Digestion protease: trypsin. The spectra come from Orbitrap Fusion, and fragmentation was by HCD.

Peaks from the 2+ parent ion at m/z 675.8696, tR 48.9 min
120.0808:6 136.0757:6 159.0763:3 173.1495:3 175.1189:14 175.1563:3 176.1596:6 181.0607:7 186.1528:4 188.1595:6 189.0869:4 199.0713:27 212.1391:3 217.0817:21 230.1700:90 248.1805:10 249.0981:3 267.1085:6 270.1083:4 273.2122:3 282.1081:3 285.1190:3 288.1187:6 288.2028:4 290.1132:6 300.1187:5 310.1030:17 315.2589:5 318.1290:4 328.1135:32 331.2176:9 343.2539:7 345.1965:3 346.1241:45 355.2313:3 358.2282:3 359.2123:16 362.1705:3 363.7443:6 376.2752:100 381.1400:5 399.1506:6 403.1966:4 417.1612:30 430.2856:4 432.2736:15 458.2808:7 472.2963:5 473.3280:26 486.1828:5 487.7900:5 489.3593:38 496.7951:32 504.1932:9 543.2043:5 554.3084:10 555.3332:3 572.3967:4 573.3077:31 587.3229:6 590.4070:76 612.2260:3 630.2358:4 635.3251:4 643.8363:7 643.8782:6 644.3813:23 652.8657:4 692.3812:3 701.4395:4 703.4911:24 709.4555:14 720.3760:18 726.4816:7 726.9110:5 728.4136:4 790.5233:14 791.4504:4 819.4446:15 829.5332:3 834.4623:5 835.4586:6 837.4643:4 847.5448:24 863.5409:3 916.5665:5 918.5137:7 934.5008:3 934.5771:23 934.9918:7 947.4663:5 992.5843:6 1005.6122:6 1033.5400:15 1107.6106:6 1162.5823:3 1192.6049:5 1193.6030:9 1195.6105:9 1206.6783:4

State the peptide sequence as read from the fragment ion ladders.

The precursor has m/z 675.8696 and charge 2+, which gives a neutral mass of 1349.725 Da.

y ions read from the C-terminal end; the starting point is water plus a proton (19.018):
y1 376.2752: +357.2574 = K(+229.16)
y2 489.3593: +113.0841 = L/I
y3 590.4070: +101.0477 = T
y4 703.4911: +113.0841 = L/I
y5 790.5233: +87.0322 = S
y6 847.5448: +57.0215 = G
y7 934.5771: +87.0323 = S
y8 1005.6122: +71.0351 = A
What is left from the last y ion to MH+: 345.12 = a gap, left open

The b ladder begins at 1.007 (a proton) and is read from the N-terminus:
b2 217.0817: +216.0744 = a gap that may be C + L/I, or D + T, or E + S (this step gives no order)
b3 346.1241: +129.0424 = E
b4 417.1612: +71.0371 = A
b5 504.1932: +87.0320 = S

Together the steps give [216.0744 Da]EASGSLTLK[+229.1629], with each open stretch written as its mass. L = Leu or Ile.

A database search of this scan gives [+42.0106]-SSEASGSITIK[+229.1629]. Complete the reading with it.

- [+42.0106]-SS: calculated 216.075, observed 216.0744
Total: 1349.724 Da calculated, 1349.725 Da from the precursor.

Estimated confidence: 0.99
Assigned peaks: 376.28 (y1); 489.36 (y2); 590.41 (y3); 703.49 (y4); 790.52 (y5); 847.54 (y6); 934.58 (y7); 1005.61 (y8); 217.08 (b2); 346.12 (b3); 417.16 (b4); 504.19 (b5); 572.40 (y3-18); 829.53 (y6-18); 916.57 (y7-18); 199.07 (b2-18); 328.11 (b3-18); 399.15 (b4-18); 486.18 (b5-18); 543.20 (b6-18); 630.24 (b7-18); 189.09 (a2); 318.13 (a3); 159.08 (AS internal); 270.11 (SEA-18 internal); 288.12 (SEA internal); 230.17 (intact tag)
Likely co-fragmented peptide: [+229.1629]-EVDFVVDEHPRPK[+229.1629] (3+), giving 458.28 (b2); 473.33 (y2); 573.31 (b3); 720.38 (b4); 726.48 (y4); 819.44 (b5); 863.54 (y5); 918.51 (b6); 992.58 (y6); 1033.54 (b7); 1107.61 (y7); 1162.58 (b8); 1206.68 (y8)